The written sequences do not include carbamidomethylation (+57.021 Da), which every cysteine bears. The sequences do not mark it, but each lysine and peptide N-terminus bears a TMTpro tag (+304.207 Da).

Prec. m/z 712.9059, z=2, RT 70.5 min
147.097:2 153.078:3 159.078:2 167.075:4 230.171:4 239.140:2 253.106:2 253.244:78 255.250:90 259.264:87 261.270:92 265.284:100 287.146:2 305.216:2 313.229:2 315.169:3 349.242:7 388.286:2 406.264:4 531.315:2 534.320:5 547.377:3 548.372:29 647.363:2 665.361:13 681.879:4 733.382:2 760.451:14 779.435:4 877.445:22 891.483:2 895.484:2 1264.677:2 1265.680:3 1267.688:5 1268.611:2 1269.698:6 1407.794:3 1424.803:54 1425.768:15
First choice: TQMPDPK (highly likely)
Mods: only the fixed ones
Molecular formula: C50[13C]14H107N11[15N]4O18S
Calculated mass: 1423.7990 Da
Intensity explained: 21%
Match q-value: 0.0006
Observed mass: 1423.797 Da
Interpreted peaks:
147.097 2 ?
153.078 3 ?
159.078 2 ?
167.075 4 ?
230.171 4 ?
239.140 2 ?
253.106 2 ?
253.244 78 ?
255.250 90 ?
259.264 87 ?
261.270 92 ?
265.284 100 ?
287.146 2 ?
305.216 2 cleaved tag
313.229 2 ?
315.169 3 ?
349.242 7 ?
388.286 2 ?
406.264 4 b1+
531.315 2 ?
534.320 5 b2+
547.377 3 ?
548.372 29 y2+
647.363 2 ?
665.361 13 b3+
681.879 4 ?
733.382 2 ?
760.451 14 y4+
779.435 4 ?
877.445 22 b5+
891.483 2 ?
895.484 2 ?
1264.677 2 ?
1265.680 3 ?
1267.688 5 ?
1268.611 2 ?
1269.698 6 ?
1407.794 3 ?
1424.803 54 precursor+
1425.768 15 ?

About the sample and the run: The sample derives from Cricetulus griseus. Recorded for this sample: run type: fraction series; strain: CHO-K1 GS; material: cells; extract: tryptic peptides, high pH reversed-phase fraction; fraction: fraction 3. Protease used: trypsin. Recorded on timsTOF Pro.